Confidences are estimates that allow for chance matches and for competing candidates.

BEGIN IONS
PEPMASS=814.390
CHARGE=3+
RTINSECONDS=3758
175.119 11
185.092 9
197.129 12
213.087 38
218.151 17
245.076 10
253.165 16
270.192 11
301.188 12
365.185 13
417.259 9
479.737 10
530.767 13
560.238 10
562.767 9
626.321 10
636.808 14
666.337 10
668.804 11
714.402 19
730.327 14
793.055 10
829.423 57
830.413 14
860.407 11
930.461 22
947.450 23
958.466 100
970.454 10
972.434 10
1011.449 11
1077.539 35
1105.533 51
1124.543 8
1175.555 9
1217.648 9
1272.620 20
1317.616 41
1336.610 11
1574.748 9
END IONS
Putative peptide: LRFPAEDEFPDLSGHNNHM[+15.9949]AK
Assignment confidence: 99%
Modified residues: oxidation on M19
Share of listed intensity explained: 85%
Bond coverage: 13 of 20
From protein: Creatine kinase B-type (CKB, A0ABI7XBY7)
Measured neutral mass: 2440.148 Da
Fragment annotation: 185.092 -> int. PD-CO, 213.087 -> int. PD, 218.151 -> y2, 245.076 -> int. ED, 253.165 -> b2-NH3, 270.192 -> b2, 301.188 -> y3-CH4SO, 365.185 -> y3, 417.259 -> b3, 479.737 -> b8++, 530.767 -> y10-CH4SO++, 562.767 -> y10++, 636.808 -> y12-CH4SO++, 666.337 -> y6-CH4SO, 668.804 -> y12++, 714.402 -> b6, 730.327 -> y6, 793.055 -> prec-CH4SO+++, 829.423 -> b7, 947.450 -> y9-CH4SO, 958.466 -> b8, 970.454 -> b17++, 1011.449 -> y9, 1077.539 -> a9, 1105.533 -> b9, 1124.543 -> y10, 1175.555 -> y11-CH4SO, 1272.620 -> y12-CH4SO, 1317.616 -> b11, 1336.610 -> y12, 1574.748 -> b14

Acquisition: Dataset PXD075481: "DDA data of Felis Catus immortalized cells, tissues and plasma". Sample species: Felis catus. Sample conditions: material: brain tissue; health: healthy. Proteins were cut into peptides with trypsin. Which instrument and fragmentation? Q Exactive HF and HCD.